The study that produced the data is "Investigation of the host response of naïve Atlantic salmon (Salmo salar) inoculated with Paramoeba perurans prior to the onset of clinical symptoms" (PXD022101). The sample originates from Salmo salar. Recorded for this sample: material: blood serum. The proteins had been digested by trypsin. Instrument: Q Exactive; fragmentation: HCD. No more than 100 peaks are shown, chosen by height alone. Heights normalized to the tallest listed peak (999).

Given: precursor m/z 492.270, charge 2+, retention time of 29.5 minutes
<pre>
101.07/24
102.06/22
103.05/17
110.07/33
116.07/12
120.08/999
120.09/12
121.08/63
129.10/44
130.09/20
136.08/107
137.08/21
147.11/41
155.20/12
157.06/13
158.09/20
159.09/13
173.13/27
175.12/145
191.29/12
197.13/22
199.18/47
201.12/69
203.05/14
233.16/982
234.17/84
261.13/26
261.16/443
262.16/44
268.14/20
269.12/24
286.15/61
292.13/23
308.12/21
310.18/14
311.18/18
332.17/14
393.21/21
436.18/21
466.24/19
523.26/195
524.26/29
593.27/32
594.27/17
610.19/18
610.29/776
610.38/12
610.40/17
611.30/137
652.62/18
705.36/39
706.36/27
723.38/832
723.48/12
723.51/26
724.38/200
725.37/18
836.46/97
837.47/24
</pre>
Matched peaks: [(175.12, "y(1) +R"), (466.24, "y(3) +YQ"), (523.26, "y(4) +G"), (610.29, "y(5) +S"), (723.38, "y(6) +I"), (836.46, "y(7) +L"), (261.16, "b(2) +FL"), (158.09, "y(1)-NH3"), (286.15, "y(2)-NH3"), (593.27, "y(5)-NH3"), (705.36, "y(6)-H2O"), (706.36, "y(6)-NH3"), (233.16, "a(2)"), (173.13, "int(IS-CO)"), (201.12, "int(IS)"), (292.13, "int(YQ)"), (308.12, "int(SGY)"), (436.18, "int(SGYQ)"), (101.07, "immonium Q"), (120.08, "immonium F"), (136.08, "immonium Y"), (121.08, "immonium F iso1"), (137.08, "immonium Y iso1"), (234.17, "a(2) iso1"), (262.16, "b(2) iso1"), (524.26, "y(4) iso1"), (594.27, "y(5)-NH3 iso1"), (611.30, "y(5) iso1"), (724.38, "y(6) iso1"), (837.47, "y(7) iso1")]
Peptide call: FLISGYQR (0.99)
Modifications: none
Calculated monoisotopic mass: 982.5236 Da
Matched intensity: 90%
Bond coverage: 6 of 7
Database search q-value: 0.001
Organism: Salmo salar
Measured neutral mass: 982.525 Da
Order not shown by the fragments: Y6-Q7